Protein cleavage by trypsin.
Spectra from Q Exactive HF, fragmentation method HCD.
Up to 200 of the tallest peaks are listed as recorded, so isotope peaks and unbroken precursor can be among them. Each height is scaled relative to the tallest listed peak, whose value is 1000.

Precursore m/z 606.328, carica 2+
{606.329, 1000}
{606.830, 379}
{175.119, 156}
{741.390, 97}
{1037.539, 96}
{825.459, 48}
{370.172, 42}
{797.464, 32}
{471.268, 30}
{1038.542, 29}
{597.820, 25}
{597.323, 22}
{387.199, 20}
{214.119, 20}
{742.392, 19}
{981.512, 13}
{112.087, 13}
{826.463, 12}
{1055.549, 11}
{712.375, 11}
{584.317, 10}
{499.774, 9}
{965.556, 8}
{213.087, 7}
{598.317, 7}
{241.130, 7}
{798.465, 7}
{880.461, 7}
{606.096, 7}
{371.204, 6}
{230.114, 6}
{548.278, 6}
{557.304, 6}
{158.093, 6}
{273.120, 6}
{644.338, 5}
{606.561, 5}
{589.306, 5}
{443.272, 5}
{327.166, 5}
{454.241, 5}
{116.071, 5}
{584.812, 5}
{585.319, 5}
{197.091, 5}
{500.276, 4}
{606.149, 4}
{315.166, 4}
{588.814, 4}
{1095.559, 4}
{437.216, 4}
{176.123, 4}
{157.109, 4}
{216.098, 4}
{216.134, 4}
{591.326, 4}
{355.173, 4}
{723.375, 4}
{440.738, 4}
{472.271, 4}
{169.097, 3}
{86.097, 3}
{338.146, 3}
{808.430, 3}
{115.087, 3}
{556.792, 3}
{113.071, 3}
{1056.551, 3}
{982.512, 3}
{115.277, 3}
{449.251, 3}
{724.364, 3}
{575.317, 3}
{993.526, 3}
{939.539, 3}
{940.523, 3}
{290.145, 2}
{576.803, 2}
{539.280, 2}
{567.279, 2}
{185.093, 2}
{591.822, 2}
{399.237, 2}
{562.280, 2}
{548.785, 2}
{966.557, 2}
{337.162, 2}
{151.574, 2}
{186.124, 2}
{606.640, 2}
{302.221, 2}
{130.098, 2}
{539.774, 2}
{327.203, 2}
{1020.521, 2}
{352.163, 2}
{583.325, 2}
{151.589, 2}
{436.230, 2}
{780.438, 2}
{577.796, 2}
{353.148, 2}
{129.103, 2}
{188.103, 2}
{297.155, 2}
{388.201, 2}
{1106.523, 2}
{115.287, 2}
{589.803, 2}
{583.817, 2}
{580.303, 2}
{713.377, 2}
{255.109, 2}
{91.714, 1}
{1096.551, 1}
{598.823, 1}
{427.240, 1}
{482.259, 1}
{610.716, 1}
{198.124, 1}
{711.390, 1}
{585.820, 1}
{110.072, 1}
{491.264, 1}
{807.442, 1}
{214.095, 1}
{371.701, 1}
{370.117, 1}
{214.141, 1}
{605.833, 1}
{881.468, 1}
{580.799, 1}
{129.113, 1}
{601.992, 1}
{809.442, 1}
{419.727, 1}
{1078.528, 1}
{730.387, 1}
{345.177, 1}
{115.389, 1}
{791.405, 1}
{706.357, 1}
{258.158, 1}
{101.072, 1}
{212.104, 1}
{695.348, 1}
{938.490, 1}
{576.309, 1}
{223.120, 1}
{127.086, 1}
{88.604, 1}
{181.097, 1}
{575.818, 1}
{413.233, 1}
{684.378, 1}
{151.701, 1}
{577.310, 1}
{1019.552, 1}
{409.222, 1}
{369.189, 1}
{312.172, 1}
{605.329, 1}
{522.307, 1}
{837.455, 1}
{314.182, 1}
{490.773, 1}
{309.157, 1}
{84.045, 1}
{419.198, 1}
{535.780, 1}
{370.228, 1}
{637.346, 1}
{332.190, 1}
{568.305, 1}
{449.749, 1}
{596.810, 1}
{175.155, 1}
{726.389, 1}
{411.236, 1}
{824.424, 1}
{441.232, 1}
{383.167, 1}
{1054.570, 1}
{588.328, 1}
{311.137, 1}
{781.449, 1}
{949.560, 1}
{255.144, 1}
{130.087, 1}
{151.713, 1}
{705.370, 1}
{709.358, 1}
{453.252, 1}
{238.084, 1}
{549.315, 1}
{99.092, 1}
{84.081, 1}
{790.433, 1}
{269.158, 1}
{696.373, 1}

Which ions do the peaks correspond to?
175.119 → y1 +R
290.145 → y2 +D
387.199 → y3 +P
557.304 → y5 +GI
644.338 → y6 +S
741.390 → y7 +P
449.251 → y8++ +R
499.774 → y9++ +T
556.792 → y10++ +N
214.119 → b2 +VN
315.166 → b3 +T
471.268 → b4 +R
712.375 → b7 +PSG
825.459 → b8 +I
413.233 → b8++
1037.539 → b10 +PD
157.109 → y1-H2O
158.093 → y1-NH3
273.120 → y2-NH3
369.189 → y3-H2O
370.172 → y3-NH3
723.375 → y7-H2O
724.364 → y7-NH3
880.461 → y8-NH3
440.738 → y8-NH3++
981.512 → y9-NH3
490.773 → y9-H2O++
491.264 → y9-NH3++
1095.559 → y10-NH3
548.278 → y10-NH3++
197.091 → b2-NH3
297.155 → b3-H2O
453.252 → b4-H2O
454.241 → b4-NH3
637.346 → b6-H2O
695.348 → b7-NH3
807.442 → b8-H2O
808.430 → b8-NH3
1020.521 → b10-NH3
186.124 → a2
443.272 → a4
684.378 → a7
797.464 → a8
597.323 → prec-H2O++
597.820 → prec-NH3++
606.329 → prec++
185.093 → int. PS
188.103 → int. NT-CO
213.087 → int. PD
216.098 → int. NT
258.158 → int. TR
567.279 → int. PSGIPD
86.097 → imm. L/I
112.087 → imm. R-NH3
129.113 → imm. R
176.123 → y1 isotope
388.201 → y3 isotope
449.749 → y8++ isotope
472.271 → b4 isotope
500.276 → y9++ isotope
548.785 → y10-NH3++ isotope
598.317 → prec-NH3++ isotope
598.823 → prec-NH3++ 2nd isotope
606.830 → prec++ isotope
713.377 → b7 isotope
742.392 → y7 isotope
798.465 → a8 isotope
826.463 → b8 isotope
881.468 → y8-NH3 isotope
982.512 → y9-NH3 isotope
1038.542 → b10 isotope

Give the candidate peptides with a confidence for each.
VNTRPSGIPDR, 99%

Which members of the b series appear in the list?
b2, b3, b4, b7, b8 and b10.

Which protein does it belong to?
Ig-like domain-containing protein (A0A452QLU9, Ursus americanus), residues 72 to 82; it is shared, with other genes numbering 17.

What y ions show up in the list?
y1, y2, y3, y5, y6, y7, y8, y9 and y10.

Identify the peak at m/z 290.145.
Peak m/z 290.145 -> y2: the last 2 residues (DR), charge 1+.